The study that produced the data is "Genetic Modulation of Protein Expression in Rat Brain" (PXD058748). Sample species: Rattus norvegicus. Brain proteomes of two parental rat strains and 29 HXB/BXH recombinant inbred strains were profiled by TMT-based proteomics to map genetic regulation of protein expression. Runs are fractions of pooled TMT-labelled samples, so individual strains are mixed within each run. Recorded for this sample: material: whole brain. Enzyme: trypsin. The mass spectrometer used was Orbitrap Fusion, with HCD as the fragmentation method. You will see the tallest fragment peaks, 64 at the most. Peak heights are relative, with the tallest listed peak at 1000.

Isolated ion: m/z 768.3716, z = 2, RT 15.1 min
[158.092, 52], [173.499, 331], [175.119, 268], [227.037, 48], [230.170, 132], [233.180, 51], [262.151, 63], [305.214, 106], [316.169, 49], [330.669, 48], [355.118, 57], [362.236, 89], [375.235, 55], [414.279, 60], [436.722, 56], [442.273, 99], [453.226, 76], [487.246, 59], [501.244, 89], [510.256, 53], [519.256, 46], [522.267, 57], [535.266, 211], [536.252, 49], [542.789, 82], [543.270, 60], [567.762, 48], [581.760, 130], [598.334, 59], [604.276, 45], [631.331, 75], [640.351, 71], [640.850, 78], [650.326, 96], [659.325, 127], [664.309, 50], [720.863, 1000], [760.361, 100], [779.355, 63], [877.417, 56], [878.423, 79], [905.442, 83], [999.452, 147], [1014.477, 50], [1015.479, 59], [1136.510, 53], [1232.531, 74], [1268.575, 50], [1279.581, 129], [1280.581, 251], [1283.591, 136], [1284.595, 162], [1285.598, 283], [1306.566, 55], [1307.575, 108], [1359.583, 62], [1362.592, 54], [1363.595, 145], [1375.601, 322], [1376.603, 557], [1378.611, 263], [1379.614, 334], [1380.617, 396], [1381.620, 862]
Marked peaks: 175.119 y1 +R | 262.151 y2 +S | 375.235 y3 +L | 535.266 y4 +C(+57.02) | 664.309 y5 +E | 877.417 y7 +VN | 1014.477 y8 +H | 362.236 b1 +(+304.21)-G | 522.267 b2 +C(+57.02) | 659.325 b3 +H | 436.722 b5++ +VN | 501.244 b6++ +E | 158.092 y1-NH3 | 631.331 a3 | 305.214 tag ion | 1015.479 y8 M+1
Sequence: (+304.21)-GC(+57.02)HVNEC(+57.02)LSR
Assignment confidence: 0.90
Modified residues: a TMTpro tag on the N-terminus, carbamidomethylation on C2 and carbamidomethylation on C7 | Calculated monoisotopic mass: 1534.7305 Da | Explained intensity: 16% | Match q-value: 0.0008 | Organism: Rattus norvegicus